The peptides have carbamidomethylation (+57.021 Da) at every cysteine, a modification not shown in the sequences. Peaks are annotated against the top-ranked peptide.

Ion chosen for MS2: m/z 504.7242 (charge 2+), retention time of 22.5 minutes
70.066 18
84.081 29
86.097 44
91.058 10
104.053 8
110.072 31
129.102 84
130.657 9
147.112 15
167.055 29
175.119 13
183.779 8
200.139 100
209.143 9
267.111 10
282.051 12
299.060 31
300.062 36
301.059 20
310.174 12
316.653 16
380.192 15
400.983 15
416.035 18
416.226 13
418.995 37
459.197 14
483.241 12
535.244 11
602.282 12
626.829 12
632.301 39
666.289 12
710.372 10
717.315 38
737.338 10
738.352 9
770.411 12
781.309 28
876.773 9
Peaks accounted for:
175.12 y1 +R
666.29 y6
781.31 y7 +D
416.23 y4-CH4SO
717.32 y7-CH4SO
200.14 a2
86.10 imm(L/I)
104.05 imm(M)
Possible peptides:
  NIDADTGM(+15.99)R [fairly high]
PTMs: oxidation on M8 | Chemical formula: C38H65N13O17S | Calculated monoisotopic mass: 1007.4342 Da | Error: -0.4 ppm | Share of listed intensity explained: 29% | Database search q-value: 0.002 | Taxon: Bacillus atrophaeus | Neutral mass: 1007.434 Da | Residues whose order the peaks leave open: N1-I2, A4-M8

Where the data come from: The biological material was derived from Bacillus atrophaeus ATCC 9372. Recorded for this sample: strain: ATCC 9372; material: spores; extract: SDS-PAGE single band, trypsin digest. Digest: trypsin. Instrument = Q Exactive HF.